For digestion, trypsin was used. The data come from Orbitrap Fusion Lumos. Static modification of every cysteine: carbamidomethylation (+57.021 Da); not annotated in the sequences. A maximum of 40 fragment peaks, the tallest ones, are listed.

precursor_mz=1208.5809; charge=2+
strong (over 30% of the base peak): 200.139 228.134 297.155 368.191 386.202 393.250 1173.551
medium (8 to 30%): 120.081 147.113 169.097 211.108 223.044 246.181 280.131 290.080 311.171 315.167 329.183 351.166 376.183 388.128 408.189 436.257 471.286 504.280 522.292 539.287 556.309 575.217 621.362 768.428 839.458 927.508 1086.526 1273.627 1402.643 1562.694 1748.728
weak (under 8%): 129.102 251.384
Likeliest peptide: NLSAIGLGECEVSCSAFVEFVK
Est. probability: 0.99
Theoretical neutral mass: 2415.1450 Da; Error: +0.9 ppm; Explained intensity: 81%; Bond coverage: 13 of 21; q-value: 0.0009; Precursor neutral mass: 2415.147 Da
Peaks accounted for:
228.134,b2
368.191,b4-H2O
297.155,b3-H2O
200.139,a2
1173.551,y10
386.202,b4
393.250,y3
522.292,y4
315.167,b3
621.362,y5
768.428,y6
246.181,y2
539.287,b6-NH3
1086.526,y9
329.183,internal SAIG
147.113,y1
839.458,y7
290.080,internal EC
504.280,y4-H2O
556.309,b6
120.081,Imm-F
211.108,b2-NH3
376.183,internal FVE
129.102,y1-H2O